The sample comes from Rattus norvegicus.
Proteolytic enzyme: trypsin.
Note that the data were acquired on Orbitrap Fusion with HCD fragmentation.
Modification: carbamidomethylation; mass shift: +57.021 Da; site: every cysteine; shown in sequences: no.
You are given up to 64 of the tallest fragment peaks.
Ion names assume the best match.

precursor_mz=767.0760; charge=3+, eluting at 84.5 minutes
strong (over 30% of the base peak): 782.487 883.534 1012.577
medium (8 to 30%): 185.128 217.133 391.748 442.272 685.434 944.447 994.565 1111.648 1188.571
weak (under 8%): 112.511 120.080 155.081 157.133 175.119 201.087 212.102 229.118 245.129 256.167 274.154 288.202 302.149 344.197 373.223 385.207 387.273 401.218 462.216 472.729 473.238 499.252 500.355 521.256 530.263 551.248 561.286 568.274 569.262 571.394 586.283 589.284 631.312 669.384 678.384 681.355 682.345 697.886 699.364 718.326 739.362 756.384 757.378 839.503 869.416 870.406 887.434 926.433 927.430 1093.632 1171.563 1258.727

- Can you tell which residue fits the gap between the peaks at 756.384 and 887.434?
  The two peaks differ by 131.050; this matches methionine (M), residue mass 131.040.

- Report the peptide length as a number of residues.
  Residue count: 22.

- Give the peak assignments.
    120.08 F immonium
  155.08 internal GP
  157.13 a2+
  175.12 y1+
  185.13 b2+
  201.09 internal AE
  212.10 internal PN
  217.13 internal PF-CO
  229.12 internal VE
  245.13 internal PF
  256.17 b3+
  288.20 y2+
  302.15 internal GPF
  344.20 internal PFV
  385.21 b4+
  387.27 y3+
  391.75 y7++
  401.22 internal GPFV
  442.27 y8++
  473.24 internal PFVE
  499.25 b5+
  500.36 y4+
  568.27 b6-H2O+
  569.26 b6-NH3+
  571.39 y5+
  586.28 b6+
  669.38 y12-H2O++
  678.38 y12++
  681.36 b7-H2O+
  682.35 b7-NH3+
  685.43 y6+
  697.89 y13-H2O++
  699.36 b7+
  739.36 b8-NH3+
  756.38 b8+
  782.49 y7+
  869.42 b9-H2O+
  870.41 b9-NH3+
  883.53 y8+
  887.43 b9+
  926.43 b10-H2O+
  927.43 b10-NH3+
  944.45 b10+
  994.57 y9-H2O+
  1012.58 y9+
  1093.63 y10-H2O+
  1111.65 y10+
  1171.56 b12-NH3+
  1188.57 b12+
  1258.73 y11+

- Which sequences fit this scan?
  IAAENSIGMGPFVETPNALVIR - confident

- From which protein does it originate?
  Titin (Ttn, A0A8I5ZUN3), residues 17015 to 17036; it is shared, with other genes numbering 1.

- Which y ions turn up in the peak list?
  y1, y2, y3, y4, y5, y6, y7, y8, y9, y10, y11 and y12.

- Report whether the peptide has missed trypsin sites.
  No missed cleavages.